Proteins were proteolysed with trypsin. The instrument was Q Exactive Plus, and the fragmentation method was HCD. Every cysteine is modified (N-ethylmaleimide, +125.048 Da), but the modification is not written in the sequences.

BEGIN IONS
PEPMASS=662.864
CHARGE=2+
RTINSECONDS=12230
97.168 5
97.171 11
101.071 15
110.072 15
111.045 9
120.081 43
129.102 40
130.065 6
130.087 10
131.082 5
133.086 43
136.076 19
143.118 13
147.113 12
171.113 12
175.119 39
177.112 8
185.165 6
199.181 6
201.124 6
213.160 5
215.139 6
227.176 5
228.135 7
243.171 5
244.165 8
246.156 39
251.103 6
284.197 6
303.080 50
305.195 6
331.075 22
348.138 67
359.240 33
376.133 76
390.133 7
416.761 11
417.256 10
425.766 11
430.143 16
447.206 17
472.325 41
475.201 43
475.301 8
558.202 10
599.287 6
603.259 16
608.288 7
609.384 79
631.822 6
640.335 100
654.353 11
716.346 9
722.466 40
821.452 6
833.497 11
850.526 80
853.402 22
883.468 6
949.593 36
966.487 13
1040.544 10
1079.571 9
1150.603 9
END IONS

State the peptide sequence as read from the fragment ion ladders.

A neutral mass of 1323.713 Da follows from the precursor at m/z 662.864 with charge 2+.

y ions: C-terminus first, starting mass water plus a proton (19.018):
y1 175.119: +156.101 = R
y2 246.156: +71.037 = A
y3 359.240: +113.084 = L/I
y4 472.325: +113.085 = L/I
y5 609.384: +137.059 = H
y6 722.466: +113.082 = L/I
y7 850.526: +128.060 = Q
y8 949.593: +99.067 = V
Interval from the last y ion to the full peptide (MH+): 375.13 = a mass that would fit C(+125.05) + F

b ions read from the N-terminal end; the starting point is a proton (1.007):
b2 376.133: +375.126 = a mass that would fit C(+125.05) + F
b3 475.201: +99.068 = V
b4 603.259: +128.058 = Q
b5 716.346: +113.087 = L/I
b6 853.402: +137.056 = H
b7 966.487: +113.085 = L/I
b8 1079.571: +113.084 = L/I
b9 1150.603: +71.032 = A
Remaining mass between the last b ion and MH+ - H2O: 156.11 = R

From these steps alone: <375.126>VQLHLLAR. L = Leu or Ile.

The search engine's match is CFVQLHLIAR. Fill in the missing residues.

375.126 = C[Nethylmaleimide]F (calculated 375.125)
The peptide's calculated mass is 1323.712 Da.

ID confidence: almost certain
Assignments:
mz,ion
101.07,imm Q
110.07,imm H
120.08,imm F
175.12,y1
199.18,int(LI-CO)
227.18,int(LI)
228.14,int(VQ)
246.16,y2
305.20,y5^2+
348.14,a2
359.24,y3
376.13,b2
417.26,y7-NH3^2+
425.77,y7^2+
447.21,a3
472.33,y4
475.20,b3
475.30,y8^2+
603.26,b4
609.38,y5
654.35,precursor-NH3^2+
716.35,b5
722.47,y6
833.50,y7-NH3
850.53,y7
853.40,b6
949.59,y8
966.49,b7
1079.57,b8
1150.60,b9